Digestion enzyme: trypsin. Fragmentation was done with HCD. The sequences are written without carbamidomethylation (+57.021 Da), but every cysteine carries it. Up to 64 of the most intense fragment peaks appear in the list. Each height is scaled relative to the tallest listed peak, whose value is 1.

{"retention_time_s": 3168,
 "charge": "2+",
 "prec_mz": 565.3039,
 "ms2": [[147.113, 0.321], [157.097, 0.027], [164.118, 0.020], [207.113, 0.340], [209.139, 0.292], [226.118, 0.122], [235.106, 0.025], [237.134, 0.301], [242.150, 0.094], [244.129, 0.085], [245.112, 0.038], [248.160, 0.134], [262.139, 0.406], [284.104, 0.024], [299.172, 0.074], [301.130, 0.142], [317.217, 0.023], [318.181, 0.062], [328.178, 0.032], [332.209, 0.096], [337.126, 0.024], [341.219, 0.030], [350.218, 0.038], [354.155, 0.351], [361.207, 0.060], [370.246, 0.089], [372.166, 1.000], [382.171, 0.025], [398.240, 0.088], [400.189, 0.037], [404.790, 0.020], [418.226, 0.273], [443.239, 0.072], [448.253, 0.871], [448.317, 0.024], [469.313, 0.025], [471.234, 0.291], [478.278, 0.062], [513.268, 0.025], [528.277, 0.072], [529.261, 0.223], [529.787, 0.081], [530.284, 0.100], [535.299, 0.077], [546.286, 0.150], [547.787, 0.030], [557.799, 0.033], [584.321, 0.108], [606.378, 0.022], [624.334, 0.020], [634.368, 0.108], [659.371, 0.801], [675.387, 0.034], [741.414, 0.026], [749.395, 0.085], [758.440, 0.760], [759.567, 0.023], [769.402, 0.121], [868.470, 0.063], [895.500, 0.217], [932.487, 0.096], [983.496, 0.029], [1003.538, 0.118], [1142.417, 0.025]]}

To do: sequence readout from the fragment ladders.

Precursor m/z 565.3039 at 2+ works out to 1128.593 Da neutral mass.

y ions: C-terminus first, starting mass water plus a proton (19.018):
y1 147.113: +128.095 = K
y2 262.139: +115.026 = D
y3 361.207: +99.068 = V
y4 418.226: +57.019 = G
y5 546.286: +128.060 = Q
y6 659.371: +113.085 = L/I
y7 758.440: +99.069 = V
y8 895.500: +137.060 = H
Intact peptide (MH+) less the final y ion: 234.10 = tentatively A + Y, or F + S, or H + P, order unknown

b fragments, read from the N-terminus, starting with one proton (1.007):
b2 235.106: +234.099 = tentatively A + Y, or F + S, or H + P, order unknown
b3 372.166: +137.060 = H
b4 471.234: +99.068 = V
b5 584.321: +113.087 = L/I
b7 769.402: +185.081 = tentatively A + N, or G + Q, order unknown
b8 868.470: +99.068 = V
b9 983.496: +115.026 = D
How far from the last b ion to MH+ minus water? 128.09 = K

Combined: [234.099 Da]HVLQGVDK. These steps give only the mass of each gap. Read L as L or I.

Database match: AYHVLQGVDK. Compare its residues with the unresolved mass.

234.099 Da is AY, whose residues add up to 234.100.
Calculated mass 1128.593 Da; observed 1128.593 Da.

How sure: almost certain, 99%
Fragment annotation:
ion	m/z
y1	147.113
int GV	157.097
a2	207.113
int HV-CO	209.139
b2	235.106
int HV	237.134
int LQ	242.150
y2-H2O	244.129
y2-NH3	245.112
y2	262.139
int LQG	299.172
int YH	301.130
int VLQ	341.219
int HVL	350.218
b3-H2O	354.155
y3	361.207
b3	372.166
int VLQG	398.240
y4	418.226
a4	443.239
y8^2	448.253
b4	471.234
int HVLQ	478.278
y5-H2O	528.277
y5-NH3	529.261
y9^2	529.787
y9^2+i	530.284
y5	546.286
b5	584.321
y6	659.371
y7-NH3	741.414
y7	758.440
b7	769.402
b8	868.470
y8	895.500
b9	983.496